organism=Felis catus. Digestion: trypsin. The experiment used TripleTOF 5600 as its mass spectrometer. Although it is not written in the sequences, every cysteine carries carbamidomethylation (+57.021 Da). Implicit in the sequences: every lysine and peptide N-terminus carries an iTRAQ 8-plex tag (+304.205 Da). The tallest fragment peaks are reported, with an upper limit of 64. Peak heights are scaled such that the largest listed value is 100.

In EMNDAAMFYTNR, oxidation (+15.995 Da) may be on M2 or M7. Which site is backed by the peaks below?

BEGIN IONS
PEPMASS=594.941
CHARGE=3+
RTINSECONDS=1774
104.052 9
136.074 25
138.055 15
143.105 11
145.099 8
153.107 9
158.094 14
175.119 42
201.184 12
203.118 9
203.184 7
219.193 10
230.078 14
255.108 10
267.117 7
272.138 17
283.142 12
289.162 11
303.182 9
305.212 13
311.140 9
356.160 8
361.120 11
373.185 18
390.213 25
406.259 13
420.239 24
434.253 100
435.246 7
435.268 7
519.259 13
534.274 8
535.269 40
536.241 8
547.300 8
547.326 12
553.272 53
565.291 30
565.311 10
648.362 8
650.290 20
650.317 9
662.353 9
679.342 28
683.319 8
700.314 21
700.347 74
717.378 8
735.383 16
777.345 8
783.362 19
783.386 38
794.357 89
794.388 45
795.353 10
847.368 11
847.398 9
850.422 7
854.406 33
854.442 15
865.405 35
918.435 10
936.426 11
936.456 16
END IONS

For b2 at 565.291, b4 at 794.357 and b5 at 865.405, M7 gives a match and placement on M2 gives none. The modified site is M7, giving EMNDAAM[Oxidation]FYTNR.

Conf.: near certain
Peak labels:
  104.052 immonium M
  136.074 immonium Y
  158.094 y1-NH3
  175.119 y1
  230.078 int. ND
  272.138 y2-NH3
  283.142 int. FY-CO
  289.162 y2
  305.212 intact tag
  311.140 int. FY
  361.120 int. MND
  373.185 y3-NH3
  390.213 y3
  406.259 a1
  434.253 b1
  535.269 y4-H2O
  536.241 y4-NH3
  553.272 y4
  565.291 b2
  679.342 b3
  683.319 y5-NH3
  700.347 y5
  777.345 b4-NH3
  794.357 b4
  795.353 b4+i
  847.368 y6
  847.398 b5-H2O
  865.405 b5
  918.435 b6-H2O
  936.426 b6